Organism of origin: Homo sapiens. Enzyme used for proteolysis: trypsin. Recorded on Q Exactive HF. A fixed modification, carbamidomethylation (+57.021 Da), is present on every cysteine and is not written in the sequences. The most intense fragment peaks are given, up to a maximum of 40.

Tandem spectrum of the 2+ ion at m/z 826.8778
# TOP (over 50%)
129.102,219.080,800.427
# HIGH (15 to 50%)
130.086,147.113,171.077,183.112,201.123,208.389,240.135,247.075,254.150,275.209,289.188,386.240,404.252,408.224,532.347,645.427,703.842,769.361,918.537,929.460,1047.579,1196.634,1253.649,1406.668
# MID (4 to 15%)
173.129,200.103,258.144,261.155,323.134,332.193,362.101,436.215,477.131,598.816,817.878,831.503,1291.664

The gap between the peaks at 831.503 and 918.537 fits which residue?
The residue mass of serine (S) is 87.032, which matches the gap of 87.034.

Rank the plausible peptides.
1) DMDDEESWIKEKK - 0.99

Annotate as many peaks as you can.
a2 (219.080), y1-H2O (129.102), y1 (147.113), y4 (532.347), b2 (247.075), y2 (275.209), y7 (918.537), y3-H2O (386.240), y11 (1406.668), y1-NH3 (130.086), y3 (404.252), y5 (645.427), y11(2+) (703.842), y8 (1047.579), y12(2+) (769.361), int KE-H2O (240.135), y10 (1291.664), b3 (362.101), precursor-H2O(2+) (817.878), y6 (831.503), b4 (477.131), int KE (258.144)